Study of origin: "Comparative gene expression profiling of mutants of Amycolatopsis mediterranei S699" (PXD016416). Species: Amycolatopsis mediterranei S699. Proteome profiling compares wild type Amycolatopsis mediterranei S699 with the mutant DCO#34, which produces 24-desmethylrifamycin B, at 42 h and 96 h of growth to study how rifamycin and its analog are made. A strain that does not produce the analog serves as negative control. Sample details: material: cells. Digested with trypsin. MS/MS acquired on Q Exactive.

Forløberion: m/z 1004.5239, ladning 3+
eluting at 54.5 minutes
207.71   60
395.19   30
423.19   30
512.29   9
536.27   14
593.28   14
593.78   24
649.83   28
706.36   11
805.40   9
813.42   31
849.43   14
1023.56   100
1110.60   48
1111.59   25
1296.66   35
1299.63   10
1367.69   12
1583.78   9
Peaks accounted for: {"813.42": "y7", "1023.56": "y9 +PI", "512.29": "y9(2+)", "1110.60": "y10 +S", "1296.66": "y11 +W", "1367.69": "y12 +A", "423.19": "b4-NH3", "536.27": "b5-NH3", "593.28": "b12-H2O(2+)", "593.78": "b12-NH3(2+)", "1299.63": "b13-NH3", "649.83": "b13-H2O(2+)", "706.36": "b14-H2O(2+)", "849.43": "b17-H2O(2+)"}
Ranking:
  QPDVLAANAEHGIISQAWSPIGGITFYR [60%]